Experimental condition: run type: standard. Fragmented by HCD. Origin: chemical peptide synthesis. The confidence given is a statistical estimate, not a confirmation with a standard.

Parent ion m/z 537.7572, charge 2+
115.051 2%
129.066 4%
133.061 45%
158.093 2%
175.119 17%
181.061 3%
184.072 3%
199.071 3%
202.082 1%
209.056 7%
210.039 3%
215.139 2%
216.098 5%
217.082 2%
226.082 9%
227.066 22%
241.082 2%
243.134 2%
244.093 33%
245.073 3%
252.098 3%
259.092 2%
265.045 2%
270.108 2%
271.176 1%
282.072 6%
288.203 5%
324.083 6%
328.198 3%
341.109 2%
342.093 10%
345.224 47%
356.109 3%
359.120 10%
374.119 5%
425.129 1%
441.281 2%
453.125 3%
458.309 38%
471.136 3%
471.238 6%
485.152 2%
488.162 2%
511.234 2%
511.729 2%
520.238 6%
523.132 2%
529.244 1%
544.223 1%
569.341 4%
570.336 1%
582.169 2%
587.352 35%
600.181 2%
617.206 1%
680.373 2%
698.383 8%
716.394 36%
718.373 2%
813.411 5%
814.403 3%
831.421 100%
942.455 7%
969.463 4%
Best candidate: DQDEELGIR
Confidence: almost certain
Not ruled out: none
Mods: none
Mass error: +0.9 ppm
Share of listed intensity explained: 77%
Precursor neutral mass: 1073.500 Da
Residues whose order the peaks leave open: D1-Q2
Assigned peaks:
831.421	y7
345.224	y3
458.309	y4
716.394	y6
587.352	y5
244.093	b2
227.066	b2-NH3
175.119	y1
342.093	b3-NH3
359.120	b3
226.082	b2-H2O
698.383	y6-H2O
942.455	y8-NH3
471.238	y8-H2O++
288.203	y2
216.098	a2
813.411	y7-H2O
374.119	internal DEE
569.341	y5-H2O
356.109	internal DEE-H2O
328.198	y3-NH3
471.136	b4-NH3
243.134	internal EL
241.082	internal EE-H2O
259.092	internal EE
441.281	y4-NH3
488.162	b4
341.109	b3-H2O
600.181	b5-NH3
215.139	internal EL-CO
158.093	y1-NH3
271.176	y2-NH3
529.244	precursor-NH3++
617.206	b5